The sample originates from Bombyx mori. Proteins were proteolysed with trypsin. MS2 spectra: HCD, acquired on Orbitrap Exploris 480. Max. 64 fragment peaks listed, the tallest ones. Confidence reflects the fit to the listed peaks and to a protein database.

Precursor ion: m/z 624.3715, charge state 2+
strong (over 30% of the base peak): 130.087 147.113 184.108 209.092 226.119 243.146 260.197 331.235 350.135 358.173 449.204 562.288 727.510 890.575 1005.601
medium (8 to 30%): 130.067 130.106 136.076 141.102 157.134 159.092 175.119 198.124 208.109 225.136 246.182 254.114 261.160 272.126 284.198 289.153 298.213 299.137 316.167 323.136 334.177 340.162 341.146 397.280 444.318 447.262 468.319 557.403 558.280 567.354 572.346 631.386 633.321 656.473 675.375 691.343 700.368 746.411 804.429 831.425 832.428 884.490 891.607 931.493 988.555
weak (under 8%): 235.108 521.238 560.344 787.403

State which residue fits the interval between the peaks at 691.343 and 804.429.
A difference of 113.086 is observed; it matches leucine or isoleucine (L/I), residue mass 113.084.

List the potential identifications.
{"NKDYAVLIALK": 0.99}

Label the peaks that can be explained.
y1-NH3 (130.087); immonium Y (136.076); y1 (147.113); b2-H2O (225.136); b2-NH3 (226.119); int(YA) (235.108); b2 (243.146); y2 (260.197); int(AVL) (284.198); int(LIA) (298.213); y3 (331.235); int(YAV) (334.177); b3-H2O (340.162); b3-NH3 (341.146); int(DYA) (350.135); b3 (358.173); int(AVLI) (397.280); y4 (444.318); int(YAVL) (447.262); int(DYAV) (449.204); b4 (521.238); y5 (557.403); y10^2 (567.354); y6 (656.473); b6 (691.343); y7 (727.510); b7-NH3 (787.403); b7 (804.429); y8 (890.575); b9 (988.555); y9 (1005.601)

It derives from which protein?
Proteasome subunit alpha type (A0A8R1WES0), residues 40 to 50.

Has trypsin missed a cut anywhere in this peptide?
Yes, 1: after K2.

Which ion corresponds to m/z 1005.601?
Assignment for m/z 1005.601: y9, i.e. the last 9 residues (DYAVLIALK), charge 1+.

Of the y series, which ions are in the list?
y1, y2, y3, y4, y5, y6, y7, y8, y9 and y10.